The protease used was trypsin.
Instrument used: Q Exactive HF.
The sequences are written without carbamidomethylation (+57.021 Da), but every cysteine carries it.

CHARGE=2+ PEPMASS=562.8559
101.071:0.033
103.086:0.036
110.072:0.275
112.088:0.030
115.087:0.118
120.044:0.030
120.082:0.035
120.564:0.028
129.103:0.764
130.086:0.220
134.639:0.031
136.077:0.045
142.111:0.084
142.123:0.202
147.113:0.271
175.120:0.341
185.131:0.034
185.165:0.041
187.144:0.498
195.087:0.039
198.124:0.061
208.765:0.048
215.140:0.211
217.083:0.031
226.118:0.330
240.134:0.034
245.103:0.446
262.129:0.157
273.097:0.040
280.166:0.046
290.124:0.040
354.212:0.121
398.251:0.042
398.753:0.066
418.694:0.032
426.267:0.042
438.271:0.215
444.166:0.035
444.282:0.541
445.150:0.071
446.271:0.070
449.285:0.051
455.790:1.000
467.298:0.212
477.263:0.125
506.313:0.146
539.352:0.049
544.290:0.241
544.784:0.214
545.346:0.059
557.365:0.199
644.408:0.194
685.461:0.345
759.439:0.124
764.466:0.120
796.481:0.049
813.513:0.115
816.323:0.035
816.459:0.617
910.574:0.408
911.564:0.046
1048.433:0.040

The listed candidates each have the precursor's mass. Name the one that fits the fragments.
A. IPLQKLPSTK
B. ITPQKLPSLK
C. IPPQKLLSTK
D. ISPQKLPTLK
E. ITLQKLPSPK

Answer B: ITPQKLPSLK. Matching b and y ions: 2 for A, 9 for B, 2 for C, 3 for D and 5 for E.

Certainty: very strong
What each peak is:
Q immonium 101.071
y1-H2O 129.103
y1-NH3 130.086
y1 147.113
a2 187.144
internal PQ-CO 198.124
b2 215.140
internal PQ 226.118
internal PQK 354.212
y7-NH3++ 398.753
y4-H2O 426.267
y4 444.282
y8++ 455.790
internal PQKL 467.298
y9++ 506.313
y5-H2O 539.352
y5 557.365
y6 685.461
y7 813.513
y8 910.574